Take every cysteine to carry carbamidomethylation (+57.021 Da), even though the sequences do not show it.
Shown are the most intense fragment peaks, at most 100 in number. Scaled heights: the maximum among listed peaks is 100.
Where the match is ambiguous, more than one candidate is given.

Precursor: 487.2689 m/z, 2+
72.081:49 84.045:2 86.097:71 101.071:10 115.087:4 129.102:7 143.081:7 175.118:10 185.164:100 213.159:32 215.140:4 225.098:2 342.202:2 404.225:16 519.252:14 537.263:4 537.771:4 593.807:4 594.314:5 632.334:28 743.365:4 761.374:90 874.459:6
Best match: VIEIDTQR (confidence 0.99)
Formula: C41H72N12O15 | Calculated mass: 972.5240 Da | Share of listed intensity explained: 92% | Taxon: Pseudomonas putida
What each peak is: 185.164 = a2, 761.374 = y6, 86.097 = imm. L/I, 72.081 = imm. V, 213.159 = b2, 632.334 = y5, 404.225 = y3, 519.252 = y4, 101.071 = imm. Q, 175.118 = y1, 874.459 = y7, 743.365 = y6-H2O, 342.202 = b3, 84.045 = imm. E-H2O

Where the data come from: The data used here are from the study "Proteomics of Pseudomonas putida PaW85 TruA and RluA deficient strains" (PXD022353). Sample origin: Pseudomonas putida KT2440. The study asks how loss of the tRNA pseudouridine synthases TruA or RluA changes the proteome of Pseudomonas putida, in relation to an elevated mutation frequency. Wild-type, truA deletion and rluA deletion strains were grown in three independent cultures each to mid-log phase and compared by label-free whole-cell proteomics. Recorded for this sample: strain: PaW85 (KT2440 isogenic); material: whole cells; genotype: truA deletion; medium: M9 glucose + casamino acids; time: mid-log phase. Proteins were digested with trypsin. Which instrument? LTQ Orbitrap XL.